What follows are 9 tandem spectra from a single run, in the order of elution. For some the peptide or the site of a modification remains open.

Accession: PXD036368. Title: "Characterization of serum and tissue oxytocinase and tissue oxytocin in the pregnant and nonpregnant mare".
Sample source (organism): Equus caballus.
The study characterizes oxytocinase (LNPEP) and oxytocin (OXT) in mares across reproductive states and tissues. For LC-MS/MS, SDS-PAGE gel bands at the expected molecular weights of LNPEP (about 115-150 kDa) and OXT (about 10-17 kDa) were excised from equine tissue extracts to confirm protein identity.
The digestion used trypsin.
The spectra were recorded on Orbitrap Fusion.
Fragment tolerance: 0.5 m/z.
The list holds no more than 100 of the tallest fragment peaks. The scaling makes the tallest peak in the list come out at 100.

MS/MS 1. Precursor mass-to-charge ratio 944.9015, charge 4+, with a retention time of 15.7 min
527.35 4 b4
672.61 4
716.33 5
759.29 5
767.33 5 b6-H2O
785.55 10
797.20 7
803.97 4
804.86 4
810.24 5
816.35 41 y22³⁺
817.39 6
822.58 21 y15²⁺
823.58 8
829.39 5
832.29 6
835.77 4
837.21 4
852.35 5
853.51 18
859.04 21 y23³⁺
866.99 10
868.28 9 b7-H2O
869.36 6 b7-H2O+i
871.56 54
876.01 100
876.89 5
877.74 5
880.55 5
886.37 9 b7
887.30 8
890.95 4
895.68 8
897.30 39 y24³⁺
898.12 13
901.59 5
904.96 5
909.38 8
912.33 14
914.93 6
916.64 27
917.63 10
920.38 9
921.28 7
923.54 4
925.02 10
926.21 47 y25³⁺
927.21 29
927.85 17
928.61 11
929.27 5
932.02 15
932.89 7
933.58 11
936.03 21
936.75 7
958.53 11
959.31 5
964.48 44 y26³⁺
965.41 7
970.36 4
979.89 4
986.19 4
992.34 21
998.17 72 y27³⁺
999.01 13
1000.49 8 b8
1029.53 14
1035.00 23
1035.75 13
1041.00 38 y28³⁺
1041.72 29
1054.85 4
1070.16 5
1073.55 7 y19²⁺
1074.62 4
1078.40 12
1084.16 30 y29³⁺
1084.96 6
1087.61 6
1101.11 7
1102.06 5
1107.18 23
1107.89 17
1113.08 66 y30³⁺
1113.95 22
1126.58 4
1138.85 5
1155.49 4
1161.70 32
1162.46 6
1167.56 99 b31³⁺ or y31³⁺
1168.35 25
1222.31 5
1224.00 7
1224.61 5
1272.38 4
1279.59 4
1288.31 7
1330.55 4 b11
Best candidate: IYYSEETNSDQGNEDEEEPKETSGSTELHSNEK as its M+1 isotope, probability 65%; IYYSEETNSDQGN[Deamidated]EDEEEPKETSGSTELHSNEK, probability 10%; IYYSEETNSDQGNEDEEEPKETSGSTELHSN[Deamidated]EK, probability 10%

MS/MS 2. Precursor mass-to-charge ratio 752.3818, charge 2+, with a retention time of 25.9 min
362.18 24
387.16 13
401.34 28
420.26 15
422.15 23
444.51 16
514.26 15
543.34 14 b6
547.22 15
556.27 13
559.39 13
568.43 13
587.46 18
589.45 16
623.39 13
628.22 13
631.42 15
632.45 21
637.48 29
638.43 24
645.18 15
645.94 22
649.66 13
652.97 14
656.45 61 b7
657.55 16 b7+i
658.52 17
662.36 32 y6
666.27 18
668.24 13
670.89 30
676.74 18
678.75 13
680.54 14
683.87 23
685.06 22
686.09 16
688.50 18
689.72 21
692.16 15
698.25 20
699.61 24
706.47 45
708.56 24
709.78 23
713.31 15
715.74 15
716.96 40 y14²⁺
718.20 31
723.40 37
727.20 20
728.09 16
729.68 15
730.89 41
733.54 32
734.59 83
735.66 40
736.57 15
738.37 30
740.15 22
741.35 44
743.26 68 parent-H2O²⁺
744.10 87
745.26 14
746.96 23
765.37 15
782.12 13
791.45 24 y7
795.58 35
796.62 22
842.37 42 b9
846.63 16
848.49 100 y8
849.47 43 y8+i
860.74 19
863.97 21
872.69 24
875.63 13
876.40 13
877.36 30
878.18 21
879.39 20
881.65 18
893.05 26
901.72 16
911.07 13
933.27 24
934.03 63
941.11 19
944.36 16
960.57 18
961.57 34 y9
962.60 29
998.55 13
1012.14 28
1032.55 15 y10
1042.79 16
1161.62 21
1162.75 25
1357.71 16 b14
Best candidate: ASAELALGEN[Deamidated]SEALK, probability 95%

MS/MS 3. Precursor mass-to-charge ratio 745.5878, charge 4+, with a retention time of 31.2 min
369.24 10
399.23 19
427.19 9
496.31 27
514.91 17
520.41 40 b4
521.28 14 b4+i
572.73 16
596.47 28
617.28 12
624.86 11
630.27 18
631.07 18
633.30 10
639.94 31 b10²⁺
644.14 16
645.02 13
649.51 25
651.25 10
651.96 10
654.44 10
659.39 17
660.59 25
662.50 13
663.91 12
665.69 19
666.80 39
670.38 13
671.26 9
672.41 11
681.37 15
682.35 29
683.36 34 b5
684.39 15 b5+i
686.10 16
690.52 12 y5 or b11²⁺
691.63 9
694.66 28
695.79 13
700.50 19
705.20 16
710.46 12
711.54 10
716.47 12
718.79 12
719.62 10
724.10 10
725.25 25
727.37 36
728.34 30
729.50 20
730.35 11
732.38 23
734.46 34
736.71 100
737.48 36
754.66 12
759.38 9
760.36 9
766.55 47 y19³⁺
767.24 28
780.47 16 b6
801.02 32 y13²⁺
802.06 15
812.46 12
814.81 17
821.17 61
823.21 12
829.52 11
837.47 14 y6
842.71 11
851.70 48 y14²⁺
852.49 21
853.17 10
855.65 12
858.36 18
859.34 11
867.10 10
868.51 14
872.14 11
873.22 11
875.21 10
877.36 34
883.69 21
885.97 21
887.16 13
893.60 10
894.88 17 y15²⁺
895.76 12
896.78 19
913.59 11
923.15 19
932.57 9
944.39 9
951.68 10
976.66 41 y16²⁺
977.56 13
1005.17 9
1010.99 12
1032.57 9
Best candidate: YKVEYPTM[Oxidation]YSTDPEN[Deamidated]GHLFNC[Carbamidomethyl]IQR, probability 98%

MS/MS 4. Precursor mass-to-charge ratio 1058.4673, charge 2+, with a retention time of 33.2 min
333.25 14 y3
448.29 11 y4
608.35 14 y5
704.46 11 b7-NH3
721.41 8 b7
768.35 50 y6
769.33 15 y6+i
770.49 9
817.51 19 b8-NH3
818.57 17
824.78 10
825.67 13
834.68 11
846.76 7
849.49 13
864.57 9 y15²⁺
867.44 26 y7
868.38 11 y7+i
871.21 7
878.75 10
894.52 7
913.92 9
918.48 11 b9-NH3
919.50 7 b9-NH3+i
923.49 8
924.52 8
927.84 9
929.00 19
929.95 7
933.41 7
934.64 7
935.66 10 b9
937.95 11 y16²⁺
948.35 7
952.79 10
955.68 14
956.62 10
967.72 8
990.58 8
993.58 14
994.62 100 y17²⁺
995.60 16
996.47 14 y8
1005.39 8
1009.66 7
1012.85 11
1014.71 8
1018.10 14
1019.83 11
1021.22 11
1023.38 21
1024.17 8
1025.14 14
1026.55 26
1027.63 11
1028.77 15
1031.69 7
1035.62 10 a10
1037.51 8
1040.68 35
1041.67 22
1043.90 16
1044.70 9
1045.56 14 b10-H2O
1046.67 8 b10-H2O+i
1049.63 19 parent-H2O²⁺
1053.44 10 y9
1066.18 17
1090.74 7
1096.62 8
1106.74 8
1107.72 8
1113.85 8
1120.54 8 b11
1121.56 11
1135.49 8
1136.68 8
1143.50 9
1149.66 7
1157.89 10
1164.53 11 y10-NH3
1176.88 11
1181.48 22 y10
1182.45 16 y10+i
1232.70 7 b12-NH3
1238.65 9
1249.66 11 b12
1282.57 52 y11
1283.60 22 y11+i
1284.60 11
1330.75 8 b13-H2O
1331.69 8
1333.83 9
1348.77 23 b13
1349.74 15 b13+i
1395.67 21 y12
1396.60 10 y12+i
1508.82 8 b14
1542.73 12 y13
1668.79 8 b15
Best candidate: GALM[Oxidation]ANFLTQGEVC[Carbamidomethyl]C[Carbamidomethyl]N[Deamidated]GTR, probability 98%

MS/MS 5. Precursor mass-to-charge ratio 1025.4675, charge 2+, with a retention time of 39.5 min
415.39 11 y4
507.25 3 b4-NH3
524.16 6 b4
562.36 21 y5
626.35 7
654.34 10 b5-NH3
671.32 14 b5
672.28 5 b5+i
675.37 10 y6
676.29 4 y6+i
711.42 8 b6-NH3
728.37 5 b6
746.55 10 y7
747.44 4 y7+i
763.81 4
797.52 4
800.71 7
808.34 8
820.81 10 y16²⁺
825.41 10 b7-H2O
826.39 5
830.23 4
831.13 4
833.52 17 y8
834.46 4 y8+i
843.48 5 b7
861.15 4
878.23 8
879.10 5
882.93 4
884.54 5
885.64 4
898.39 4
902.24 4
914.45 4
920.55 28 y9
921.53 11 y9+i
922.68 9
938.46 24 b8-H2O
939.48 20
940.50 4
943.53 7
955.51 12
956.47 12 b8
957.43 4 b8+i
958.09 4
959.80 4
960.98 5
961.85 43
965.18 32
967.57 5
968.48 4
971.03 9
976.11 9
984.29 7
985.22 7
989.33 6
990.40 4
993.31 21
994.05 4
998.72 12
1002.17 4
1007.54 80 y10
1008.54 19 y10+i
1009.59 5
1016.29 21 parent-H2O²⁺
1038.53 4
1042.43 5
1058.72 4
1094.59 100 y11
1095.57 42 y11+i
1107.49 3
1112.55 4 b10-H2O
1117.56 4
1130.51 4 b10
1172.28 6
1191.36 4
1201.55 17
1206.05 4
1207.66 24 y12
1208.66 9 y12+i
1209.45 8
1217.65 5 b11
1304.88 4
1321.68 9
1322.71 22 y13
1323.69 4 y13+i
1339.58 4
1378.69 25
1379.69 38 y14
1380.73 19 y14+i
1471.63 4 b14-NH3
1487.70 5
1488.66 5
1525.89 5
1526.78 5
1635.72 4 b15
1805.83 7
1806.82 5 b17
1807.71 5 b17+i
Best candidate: FFDNFGN[Deamidated]LSSSSAIM[Oxidation]GNPK, probability 98%

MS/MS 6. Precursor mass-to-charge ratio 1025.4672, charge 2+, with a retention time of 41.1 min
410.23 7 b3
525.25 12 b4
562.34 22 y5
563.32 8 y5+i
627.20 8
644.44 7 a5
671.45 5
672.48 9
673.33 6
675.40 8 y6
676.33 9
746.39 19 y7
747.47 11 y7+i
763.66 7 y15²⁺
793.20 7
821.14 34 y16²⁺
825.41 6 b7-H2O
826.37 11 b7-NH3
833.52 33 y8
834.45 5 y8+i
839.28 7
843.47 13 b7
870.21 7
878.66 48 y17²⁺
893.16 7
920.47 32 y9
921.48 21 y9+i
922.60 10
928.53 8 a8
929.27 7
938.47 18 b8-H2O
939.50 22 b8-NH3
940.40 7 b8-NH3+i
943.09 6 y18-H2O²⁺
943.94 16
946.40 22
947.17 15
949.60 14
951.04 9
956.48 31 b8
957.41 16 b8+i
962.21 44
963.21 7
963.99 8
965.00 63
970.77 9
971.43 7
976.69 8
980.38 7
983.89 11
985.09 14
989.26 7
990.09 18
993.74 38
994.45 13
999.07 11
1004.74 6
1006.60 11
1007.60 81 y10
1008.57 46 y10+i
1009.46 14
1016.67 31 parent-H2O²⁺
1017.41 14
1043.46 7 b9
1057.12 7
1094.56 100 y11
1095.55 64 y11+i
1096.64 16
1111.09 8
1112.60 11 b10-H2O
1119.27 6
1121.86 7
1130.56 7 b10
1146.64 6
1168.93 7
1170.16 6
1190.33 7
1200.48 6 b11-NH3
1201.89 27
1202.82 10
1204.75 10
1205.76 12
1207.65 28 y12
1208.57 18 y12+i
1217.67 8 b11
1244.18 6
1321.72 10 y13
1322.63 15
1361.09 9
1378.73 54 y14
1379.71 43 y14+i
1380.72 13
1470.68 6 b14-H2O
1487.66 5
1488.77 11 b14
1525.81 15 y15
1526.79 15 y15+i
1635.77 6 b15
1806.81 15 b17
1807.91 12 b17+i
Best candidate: FFDN[Deamidated]FGNLSSSSAIM[Oxidation]GNPK, probability 50%; FFDNFGN[Deamidated]LSSSSAIM[Oxidation]GNPK, probability 45%

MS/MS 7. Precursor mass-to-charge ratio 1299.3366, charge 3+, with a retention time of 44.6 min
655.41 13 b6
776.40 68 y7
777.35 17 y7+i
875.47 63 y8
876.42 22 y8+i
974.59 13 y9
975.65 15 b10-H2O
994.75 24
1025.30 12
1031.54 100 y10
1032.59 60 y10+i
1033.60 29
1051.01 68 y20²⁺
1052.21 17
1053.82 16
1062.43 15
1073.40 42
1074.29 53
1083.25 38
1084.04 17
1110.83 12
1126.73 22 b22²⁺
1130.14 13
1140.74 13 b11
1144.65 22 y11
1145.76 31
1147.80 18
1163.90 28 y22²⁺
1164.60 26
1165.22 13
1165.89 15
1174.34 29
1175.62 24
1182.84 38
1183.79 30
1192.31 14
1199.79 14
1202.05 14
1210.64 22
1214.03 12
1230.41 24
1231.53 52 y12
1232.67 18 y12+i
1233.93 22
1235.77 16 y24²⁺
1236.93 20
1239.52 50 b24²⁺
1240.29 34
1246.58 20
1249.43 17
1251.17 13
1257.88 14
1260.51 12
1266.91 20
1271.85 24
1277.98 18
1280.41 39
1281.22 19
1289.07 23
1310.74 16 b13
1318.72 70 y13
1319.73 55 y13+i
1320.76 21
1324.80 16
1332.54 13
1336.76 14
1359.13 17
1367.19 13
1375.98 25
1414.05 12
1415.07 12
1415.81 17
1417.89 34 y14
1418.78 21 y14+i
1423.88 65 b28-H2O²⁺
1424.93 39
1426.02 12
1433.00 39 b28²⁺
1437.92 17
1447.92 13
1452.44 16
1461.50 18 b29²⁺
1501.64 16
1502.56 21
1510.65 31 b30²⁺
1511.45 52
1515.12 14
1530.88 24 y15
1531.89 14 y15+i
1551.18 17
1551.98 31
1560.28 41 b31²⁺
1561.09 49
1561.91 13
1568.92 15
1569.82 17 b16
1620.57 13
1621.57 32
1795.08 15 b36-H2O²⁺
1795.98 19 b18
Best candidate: VNATLRPGLAM[Oxidation]AVN[Deamidated]GSPEPC[Carbamidomethyl]AQLLVSSIGVVGTAEENR as its M+1 isotope, probability 55%; VNATLRP[Oxidation]GLAMAVNGSPEPC[Carbamidomethyl]AQLLVSSIGVVGTAEENR as its M+2 isotope, probability 20%; VNATLRPGLAM[Oxidation]AVNGSPEPC[Carbamidomethyl]AQLLVSSIGVVGTAEENR as its M+2 isotope, probability 10%

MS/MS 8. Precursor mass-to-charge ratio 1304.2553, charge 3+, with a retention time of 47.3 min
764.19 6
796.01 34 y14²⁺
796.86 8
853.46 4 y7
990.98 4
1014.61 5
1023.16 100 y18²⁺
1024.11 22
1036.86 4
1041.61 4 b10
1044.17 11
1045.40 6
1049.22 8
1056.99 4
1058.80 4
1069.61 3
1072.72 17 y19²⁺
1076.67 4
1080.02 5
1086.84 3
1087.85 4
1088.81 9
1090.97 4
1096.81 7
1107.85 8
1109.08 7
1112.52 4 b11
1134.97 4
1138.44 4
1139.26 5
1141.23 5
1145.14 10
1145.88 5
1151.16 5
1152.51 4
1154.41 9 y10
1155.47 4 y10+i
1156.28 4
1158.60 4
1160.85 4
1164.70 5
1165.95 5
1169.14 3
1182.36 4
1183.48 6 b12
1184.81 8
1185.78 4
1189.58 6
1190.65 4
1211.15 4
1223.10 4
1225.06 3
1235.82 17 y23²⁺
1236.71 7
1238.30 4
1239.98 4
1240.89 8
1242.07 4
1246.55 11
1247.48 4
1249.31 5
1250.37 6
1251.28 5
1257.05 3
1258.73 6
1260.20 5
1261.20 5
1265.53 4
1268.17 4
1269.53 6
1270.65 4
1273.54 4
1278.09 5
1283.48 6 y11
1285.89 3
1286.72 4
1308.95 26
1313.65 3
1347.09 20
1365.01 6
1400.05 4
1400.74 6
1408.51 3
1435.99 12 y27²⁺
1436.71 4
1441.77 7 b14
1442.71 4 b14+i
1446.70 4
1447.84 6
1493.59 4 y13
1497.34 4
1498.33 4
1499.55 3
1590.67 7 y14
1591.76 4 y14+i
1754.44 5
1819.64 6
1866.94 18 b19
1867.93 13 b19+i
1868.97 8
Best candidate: LGLGIDEDEVAAEEPSAAVPDEIPPLEGDEDASRM[Oxidation]EE, probability 90%

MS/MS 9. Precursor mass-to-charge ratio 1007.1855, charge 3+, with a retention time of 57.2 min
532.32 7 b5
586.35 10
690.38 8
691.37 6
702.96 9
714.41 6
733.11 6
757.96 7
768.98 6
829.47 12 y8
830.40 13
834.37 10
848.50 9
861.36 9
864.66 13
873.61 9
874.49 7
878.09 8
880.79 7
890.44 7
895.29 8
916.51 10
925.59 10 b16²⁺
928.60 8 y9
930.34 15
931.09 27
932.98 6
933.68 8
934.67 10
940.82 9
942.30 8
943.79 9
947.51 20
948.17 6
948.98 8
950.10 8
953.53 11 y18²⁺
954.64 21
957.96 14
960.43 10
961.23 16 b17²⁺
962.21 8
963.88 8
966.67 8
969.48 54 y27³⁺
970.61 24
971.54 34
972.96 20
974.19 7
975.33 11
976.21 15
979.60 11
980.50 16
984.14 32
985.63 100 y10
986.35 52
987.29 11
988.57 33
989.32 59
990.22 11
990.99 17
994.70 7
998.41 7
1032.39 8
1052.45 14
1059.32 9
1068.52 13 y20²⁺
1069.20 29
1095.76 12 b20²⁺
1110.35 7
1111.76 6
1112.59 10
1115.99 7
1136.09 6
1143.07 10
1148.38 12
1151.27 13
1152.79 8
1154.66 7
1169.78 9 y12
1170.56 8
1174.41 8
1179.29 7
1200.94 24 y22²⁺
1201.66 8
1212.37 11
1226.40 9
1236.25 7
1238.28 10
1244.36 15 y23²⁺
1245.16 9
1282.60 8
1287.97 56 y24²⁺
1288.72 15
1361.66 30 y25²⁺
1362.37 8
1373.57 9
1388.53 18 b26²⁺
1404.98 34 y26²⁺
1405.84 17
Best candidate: LPSFSSTYTELEAIM[Oxidation]YALGVGASIKEPK as its M+1 isotope, probability 99%